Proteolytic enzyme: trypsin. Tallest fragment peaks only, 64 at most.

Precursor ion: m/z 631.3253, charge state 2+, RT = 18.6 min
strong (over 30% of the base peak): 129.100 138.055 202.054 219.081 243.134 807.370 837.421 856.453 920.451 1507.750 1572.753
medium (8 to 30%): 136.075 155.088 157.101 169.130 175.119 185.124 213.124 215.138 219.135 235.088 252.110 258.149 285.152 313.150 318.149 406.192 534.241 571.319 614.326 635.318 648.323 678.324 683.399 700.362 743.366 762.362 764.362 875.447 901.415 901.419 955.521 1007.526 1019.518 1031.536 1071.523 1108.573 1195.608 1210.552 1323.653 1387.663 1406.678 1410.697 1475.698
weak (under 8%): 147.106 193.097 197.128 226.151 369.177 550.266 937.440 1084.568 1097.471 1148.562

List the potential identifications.
1. IEVLEQEM(+15.99)VR: 99%

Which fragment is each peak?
[(175.119, "y1"), (550.266, "y4"), (678.324, "y5"), (807.370, "y6"), (920.451, "y7"), (1019.518, "y8"), (1148.562, "y9"), (243.134, "b2"), (614.326, "y5-CH4SO"), (743.366, "y6-CH4SO"), (856.453, "y7-CH4SO"), (955.521, "y8-CH4SO"), (1084.568, "y9-CH4SO"), (215.138, "a2")]
Further peaks fit a co-eluting peptide: AM(+15.99)VPSGASTGIHEALEM(+15.99)R (3+), giving b2 219.081, b3 318.149, y5 635.318, y6 764.362, y7 901.419, y9 1071.523, y13 1387.663